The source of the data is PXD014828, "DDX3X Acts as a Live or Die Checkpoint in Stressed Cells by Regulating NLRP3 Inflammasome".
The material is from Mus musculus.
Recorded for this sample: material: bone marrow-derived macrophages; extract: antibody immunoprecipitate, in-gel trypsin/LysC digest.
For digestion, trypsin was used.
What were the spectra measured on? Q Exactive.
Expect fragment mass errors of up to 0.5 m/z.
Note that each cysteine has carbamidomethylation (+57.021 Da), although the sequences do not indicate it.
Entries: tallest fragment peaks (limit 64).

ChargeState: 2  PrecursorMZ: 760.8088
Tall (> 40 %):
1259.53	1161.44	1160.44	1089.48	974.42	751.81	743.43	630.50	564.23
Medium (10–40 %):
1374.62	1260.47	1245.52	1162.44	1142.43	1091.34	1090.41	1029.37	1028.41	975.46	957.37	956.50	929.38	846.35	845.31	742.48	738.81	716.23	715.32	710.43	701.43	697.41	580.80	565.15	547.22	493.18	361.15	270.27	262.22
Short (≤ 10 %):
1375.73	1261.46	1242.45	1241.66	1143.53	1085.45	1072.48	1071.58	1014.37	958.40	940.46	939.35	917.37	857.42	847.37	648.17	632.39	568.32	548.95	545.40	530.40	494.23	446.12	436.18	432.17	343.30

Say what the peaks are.
436.18 [y3 +CEK], 564.23 [y4 +Q], 1161.44 [y9], 957.37 [b8], 1085.45 [b9 +Q], 1245.52 [b10 +C], 1374.62 [b11 +E], 547.22 [y4-17], 939.35 [b8-18], 929.38 [a8], 751.81 [precursor-18^2], 565.15 [y4 M+1], 958.40 [b8 M+1], 1162.44 [y9 M+1], 1375.73 [b11 M+1]

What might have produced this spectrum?
  DDEATHCKQCEK, 99%

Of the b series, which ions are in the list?
b8, b9, b10 and b11.

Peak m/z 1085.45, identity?
The ion observed at m/z 1085.45 is b9. It represents the first 9 residues (DDEATHCKQ), charge 1+.

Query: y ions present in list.
y3, y4 and y9.

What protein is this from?
RUN and FYVE domain-containing protein 1 (Rufy1, Q8BIJ7), residues 646 to 657.